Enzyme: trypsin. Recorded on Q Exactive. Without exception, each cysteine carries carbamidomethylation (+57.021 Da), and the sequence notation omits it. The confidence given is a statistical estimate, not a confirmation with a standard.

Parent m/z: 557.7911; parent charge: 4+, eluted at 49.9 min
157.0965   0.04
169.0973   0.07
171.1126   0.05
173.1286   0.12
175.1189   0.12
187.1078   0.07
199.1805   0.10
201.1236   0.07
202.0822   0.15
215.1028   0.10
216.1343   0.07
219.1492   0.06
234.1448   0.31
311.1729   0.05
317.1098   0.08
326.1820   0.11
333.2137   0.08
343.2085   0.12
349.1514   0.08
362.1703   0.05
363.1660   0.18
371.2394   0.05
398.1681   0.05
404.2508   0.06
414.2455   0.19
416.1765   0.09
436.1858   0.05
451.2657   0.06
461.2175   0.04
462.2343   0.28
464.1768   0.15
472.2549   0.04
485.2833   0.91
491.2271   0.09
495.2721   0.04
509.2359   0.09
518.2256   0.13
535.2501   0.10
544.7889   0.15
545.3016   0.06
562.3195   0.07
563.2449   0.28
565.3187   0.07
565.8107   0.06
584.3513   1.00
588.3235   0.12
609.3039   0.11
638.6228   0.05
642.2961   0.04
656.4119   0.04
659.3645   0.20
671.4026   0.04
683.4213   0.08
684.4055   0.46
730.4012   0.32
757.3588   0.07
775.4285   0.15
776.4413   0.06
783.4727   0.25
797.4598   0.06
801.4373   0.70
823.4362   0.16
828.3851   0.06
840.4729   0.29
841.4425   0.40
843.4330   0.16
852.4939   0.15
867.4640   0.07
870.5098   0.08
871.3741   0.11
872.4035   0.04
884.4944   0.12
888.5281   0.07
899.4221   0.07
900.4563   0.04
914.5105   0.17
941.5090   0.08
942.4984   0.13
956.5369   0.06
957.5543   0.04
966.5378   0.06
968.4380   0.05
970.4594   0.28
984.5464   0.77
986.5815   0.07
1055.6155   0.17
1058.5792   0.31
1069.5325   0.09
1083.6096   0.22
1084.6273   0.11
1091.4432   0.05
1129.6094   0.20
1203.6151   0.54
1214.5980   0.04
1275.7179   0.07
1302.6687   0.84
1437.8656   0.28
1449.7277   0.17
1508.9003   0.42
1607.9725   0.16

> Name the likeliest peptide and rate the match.
GVDNKDQAASIAGSIAAAHYIR
Estimated probability: 0.99
Lower-ranked matches: none found

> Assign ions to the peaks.
b2 at 157.0965 | y1 at 175.1189 | y3 at 451.2657 | y11 2+ at 565.3187 | y4 at 588.3235 | y5 at 659.3645 | y6 at 730.4012 | b7 at 757.3588 | y7 at 801.4373 | b8 at 828.3851 | b9 at 899.4221 | y8 at 914.5105 | b10-H2O at 968.4380 | y10 at 1058.5792 | y11 at 1129.6094
Likely also present: SIRDIVVSNVVAAPAR/3 at m/z 556.33, with b2 at 201.1236 | y3 at 343.2085 | y4 at 414.2455 | b4 at 472.2549 | y5 at 485.2833 | y6 at 584.3513 | y7 at 683.4213 | b6 at 684.4055 | b7 at 783.4727 | y8 at 797.4598 | b8 at 870.5098 | y9 at 884.4944 | b9 at 984.5464 | b10 at 1083.6096